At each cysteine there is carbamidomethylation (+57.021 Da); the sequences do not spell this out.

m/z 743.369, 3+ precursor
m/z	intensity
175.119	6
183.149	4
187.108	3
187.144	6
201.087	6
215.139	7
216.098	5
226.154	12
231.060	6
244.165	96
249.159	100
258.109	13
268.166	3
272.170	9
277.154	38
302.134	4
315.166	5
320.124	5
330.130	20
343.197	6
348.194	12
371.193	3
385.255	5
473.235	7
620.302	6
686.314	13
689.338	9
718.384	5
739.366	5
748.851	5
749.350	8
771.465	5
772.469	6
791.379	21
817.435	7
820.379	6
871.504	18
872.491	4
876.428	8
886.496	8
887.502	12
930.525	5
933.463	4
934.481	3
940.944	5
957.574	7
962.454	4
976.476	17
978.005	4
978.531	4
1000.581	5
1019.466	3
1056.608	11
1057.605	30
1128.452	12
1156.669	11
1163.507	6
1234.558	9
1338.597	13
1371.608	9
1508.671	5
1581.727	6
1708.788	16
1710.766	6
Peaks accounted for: 244.165 (y(2) +PK); 473.235 (y(5) +GGD); 620.302 (y(6) +F); 749.350 (y(7) +E); 820.379 (y(8) +A); 933.463 (y(9) +L); 1163.507 (y(11) +DD); 1234.558 (y(12) +A); 1371.608 (y(13) +H); 686.314 (y(13)^2); 1581.727 (y(15) +PI); 791.379 (y(15)^2); 876.428 (y(17)^2 +GL); 940.944 (y(18)^2 +E); 976.476 (y(19)^2 +A); 277.154 (b(2) +YL); 348.194 (b(3) +A); 226.154 (y(2)-H2O); 249.159 (a(2)); 201.087 (int(AE)); 231.060 (int(DD)); 258.109 (int(AEG)); 268.166 (int(GLP)); 371.193 (int(LAEG))
Proposed sequence: YLAEGLPIHADDLAEFGGDPK
Certainty: 0.99
Molecular formula: C101H150N24O33; Calculated mass: 2227.0797 Da; Matched intensity: 57%; Backbone bonds with an ion: 13 of 20; Protein's organism: Amycolatopsis mediterranei; Precursor neutral mass: 2227.085 Da

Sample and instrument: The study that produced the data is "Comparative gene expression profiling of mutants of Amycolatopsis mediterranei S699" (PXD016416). Biological source: Amycolatopsis mediterranei S699. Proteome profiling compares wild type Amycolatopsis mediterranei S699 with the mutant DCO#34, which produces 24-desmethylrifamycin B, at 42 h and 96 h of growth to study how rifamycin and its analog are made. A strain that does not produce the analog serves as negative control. Sample conditions: material: cells. Cleavage enzyme: trypsin. The peptides were measured on Q Exactive.